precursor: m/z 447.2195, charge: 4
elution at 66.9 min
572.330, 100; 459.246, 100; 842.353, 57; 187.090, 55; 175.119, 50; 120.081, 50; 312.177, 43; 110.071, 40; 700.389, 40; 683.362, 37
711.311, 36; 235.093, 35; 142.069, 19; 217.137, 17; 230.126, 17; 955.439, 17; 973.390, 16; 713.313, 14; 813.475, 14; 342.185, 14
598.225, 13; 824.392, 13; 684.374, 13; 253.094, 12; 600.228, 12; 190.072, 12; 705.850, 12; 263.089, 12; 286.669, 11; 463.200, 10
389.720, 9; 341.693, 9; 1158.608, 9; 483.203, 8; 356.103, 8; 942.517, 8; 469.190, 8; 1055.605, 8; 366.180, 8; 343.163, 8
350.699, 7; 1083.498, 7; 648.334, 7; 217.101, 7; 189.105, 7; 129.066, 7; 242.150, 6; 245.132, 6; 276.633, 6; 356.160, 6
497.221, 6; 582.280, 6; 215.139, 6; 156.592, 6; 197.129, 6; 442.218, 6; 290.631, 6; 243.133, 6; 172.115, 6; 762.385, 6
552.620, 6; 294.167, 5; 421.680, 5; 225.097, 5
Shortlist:
1) MMLDHCLELQLFHR, probability 0.99
Modified residues: none
Elemental formula: C78H124N22O20S3
Error: -2.0 ppm
Share of listed intensity explained: 67%
Cleavages seen: 12 of 13
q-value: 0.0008
Taxon: Mus musculus
Measured neutral mass: 1784.849 Da
Residues the ladder does not order: none
Peak annotations:
175.12  y1
312.18  y2
156.59  y2^2+
459.25  y3
230.13  y3^2+
572.33  y4
286.67  y4^2+
700.39  y5
350.70  y5^2+
813.48  y6
942.52  y7
1055.61  y8
1158.61  y9
648.33  y10^2+
705.85  y11^2+
762.39  y12^2+
263.09  b2
973.39  b8
294.17  y2-H2O
442.22  y3-NH3
683.36  y5-NH3
342.19  y5-NH3^2+
235.09  a2
189.11  internal CL-CO
215.14  internal LE-CO
217.10  internal CL
217.14  internal ML-CO
225.10  internal DH-CO
242.15  internal LQ
243.13  internal LE
245.13  internal ML
253.09  internal DH
356.10  internal DHC
366.18  internal LDH
483.20  internal HCLE
497.22  internal MLDH
110.07  imm H
120.08  imm F

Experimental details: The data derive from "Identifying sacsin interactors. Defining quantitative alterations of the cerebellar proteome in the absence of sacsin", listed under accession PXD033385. Species in the dataset: Homo sapiens and Mus musculus. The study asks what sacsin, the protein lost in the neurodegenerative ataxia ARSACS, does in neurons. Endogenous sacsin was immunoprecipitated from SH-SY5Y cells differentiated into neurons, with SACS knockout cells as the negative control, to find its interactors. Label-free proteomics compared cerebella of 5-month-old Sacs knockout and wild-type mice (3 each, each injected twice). Recorded for this sample: strain: C57BL/6; material: cerebellum; genotype: wild type; extract: whole tissue lysate (8 M urea); method: Orbitrap Exploris 480. The proteins underwent trypsin digestion. The fragmentation method was HCD.